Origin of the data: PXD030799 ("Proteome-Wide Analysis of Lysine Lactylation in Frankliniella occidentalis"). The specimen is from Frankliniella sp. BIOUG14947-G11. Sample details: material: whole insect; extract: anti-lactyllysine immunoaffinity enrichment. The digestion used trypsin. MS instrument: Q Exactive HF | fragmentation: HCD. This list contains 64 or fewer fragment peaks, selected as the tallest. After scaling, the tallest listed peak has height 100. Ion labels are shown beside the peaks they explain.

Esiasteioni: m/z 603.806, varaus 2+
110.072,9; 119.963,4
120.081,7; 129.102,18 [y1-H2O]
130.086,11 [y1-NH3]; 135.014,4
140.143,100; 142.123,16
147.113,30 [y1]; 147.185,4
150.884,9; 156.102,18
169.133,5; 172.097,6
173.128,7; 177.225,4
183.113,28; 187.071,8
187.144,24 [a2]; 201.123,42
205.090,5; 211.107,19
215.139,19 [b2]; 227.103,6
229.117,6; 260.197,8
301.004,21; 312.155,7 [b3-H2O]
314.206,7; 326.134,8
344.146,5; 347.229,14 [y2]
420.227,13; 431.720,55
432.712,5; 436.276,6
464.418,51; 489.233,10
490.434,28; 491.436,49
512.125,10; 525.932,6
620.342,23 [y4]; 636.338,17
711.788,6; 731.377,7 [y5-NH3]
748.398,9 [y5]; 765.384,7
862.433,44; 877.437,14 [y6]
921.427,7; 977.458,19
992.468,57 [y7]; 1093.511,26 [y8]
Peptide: LTDEQSWK(lac)K, 0.90
Modifications: lactylation on K8
Calculated monoisotopic mass: 1205.5928 Da
Share of listed intensity explained: 27%
Bond coverage: 7 of 8
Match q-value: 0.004
Protein: Glucose-6-phosphate isomerase (LOC113209585, A0A6J1SQ90)
Precursor neutral mass: 1205.597 Da